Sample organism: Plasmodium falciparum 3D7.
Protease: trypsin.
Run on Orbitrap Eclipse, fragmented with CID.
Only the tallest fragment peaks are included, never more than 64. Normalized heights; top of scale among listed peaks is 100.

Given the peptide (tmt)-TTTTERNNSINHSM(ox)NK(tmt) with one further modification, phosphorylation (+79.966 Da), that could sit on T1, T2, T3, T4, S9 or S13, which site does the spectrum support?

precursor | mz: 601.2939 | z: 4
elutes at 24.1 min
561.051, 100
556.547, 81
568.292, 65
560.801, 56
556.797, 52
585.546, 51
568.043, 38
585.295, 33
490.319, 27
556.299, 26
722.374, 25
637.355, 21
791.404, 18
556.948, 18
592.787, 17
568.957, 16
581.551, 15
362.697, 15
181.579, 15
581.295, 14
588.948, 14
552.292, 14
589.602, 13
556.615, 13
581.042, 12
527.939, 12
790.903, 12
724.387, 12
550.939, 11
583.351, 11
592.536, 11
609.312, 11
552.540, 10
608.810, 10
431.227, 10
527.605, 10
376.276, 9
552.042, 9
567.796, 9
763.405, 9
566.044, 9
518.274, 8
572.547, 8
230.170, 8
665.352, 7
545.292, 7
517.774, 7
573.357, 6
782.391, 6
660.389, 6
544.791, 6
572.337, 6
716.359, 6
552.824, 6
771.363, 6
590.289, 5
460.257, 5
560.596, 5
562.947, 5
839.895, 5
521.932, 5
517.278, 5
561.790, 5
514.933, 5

Localization to S9 is in line with y4++ at 362.697, y5++ at 431.227 and y4 at 724.387; localization to S13 is not. For b6++ at 460.257, b7++ at 517.278 and b5 at 763.405, S9 gives a match and placement on T4 gives none. b6++ at 460.257, b7++ at 517.278 and b5 at 763.405 can be matched with the modification on S9, but not with it on T3. The modification is placed on S9, which gives (tmt)-TTTTERNNS(ph)INHSM(ox)NK(tmt).

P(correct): 98%
Peak assignments:
- 230.170: tag ion
- 362.697: y4++
- 376.276: y1
- 431.227: y5++
- 460.257: b6++
- 490.319: y2
- 517.278: b7++
- 544.791: y7++
- 545.292: y7++ iso1
- 573.357: y3-CH4SO
- 585.295: precursor-CH4SO++++
- 585.546: precursor-CH4SO++++ iso1
- 608.810: b9-H3PO4++
- 609.312: b9-H3PO4++ iso1
- 637.355: y3
- 660.389: y4-CH4SO
- 665.352: b10-H3PO4++
- 722.374: b11-H3PO4++
- 724.387: y4
- 763.405: b5
- 771.363: b11++
- 790.903: b12-H3PO4++
- 791.404: b12-H3PO4++ iso1
- 839.895: b12++